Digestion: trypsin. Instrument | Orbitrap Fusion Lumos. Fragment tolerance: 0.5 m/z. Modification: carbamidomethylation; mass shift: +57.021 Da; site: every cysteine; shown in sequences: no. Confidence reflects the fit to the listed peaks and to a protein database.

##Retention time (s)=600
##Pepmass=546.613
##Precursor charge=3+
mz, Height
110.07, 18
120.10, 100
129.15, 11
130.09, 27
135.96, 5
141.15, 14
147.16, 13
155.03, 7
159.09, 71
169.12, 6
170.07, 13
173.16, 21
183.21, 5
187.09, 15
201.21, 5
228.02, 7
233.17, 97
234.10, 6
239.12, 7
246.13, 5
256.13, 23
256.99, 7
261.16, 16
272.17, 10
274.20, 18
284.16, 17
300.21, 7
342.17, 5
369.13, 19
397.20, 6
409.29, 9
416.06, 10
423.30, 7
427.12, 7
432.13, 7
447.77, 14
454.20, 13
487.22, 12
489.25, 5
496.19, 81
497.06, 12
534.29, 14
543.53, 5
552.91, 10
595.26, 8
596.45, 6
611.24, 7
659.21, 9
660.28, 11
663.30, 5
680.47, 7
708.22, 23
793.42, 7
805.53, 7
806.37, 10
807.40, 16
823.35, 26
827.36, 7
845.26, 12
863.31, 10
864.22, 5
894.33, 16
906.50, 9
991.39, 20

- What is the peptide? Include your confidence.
  FLWSLPACEHLHK - 0.99

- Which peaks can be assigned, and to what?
  Imm-H 110.07, Imm-F 120.10, y_1-H2O 129.15, y_1-NH3 130.09, y_1 147.16, Imm-W 159.09, a_2 233.17, b_2 261.16, y_2 284.16, y_9+++ 369.13, y_3 397.20, y_7++ 447.77, y_8-H2O++ 487.22, y_8++ 496.19, y_4 or b_4 534.29, y_9++ or b_9++ 552.91, y_5 663.30, y_11-H2O++ 680.47, y_6-NH3 806.37, y_6 823.35, y_7 894.33, y_8 991.39

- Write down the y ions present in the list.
  y1, y2, y3, y5, y6, y7, y8 and y9.

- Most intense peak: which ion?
  m/z 120.10 is Imm-F: the immonium ion of phenylalanine.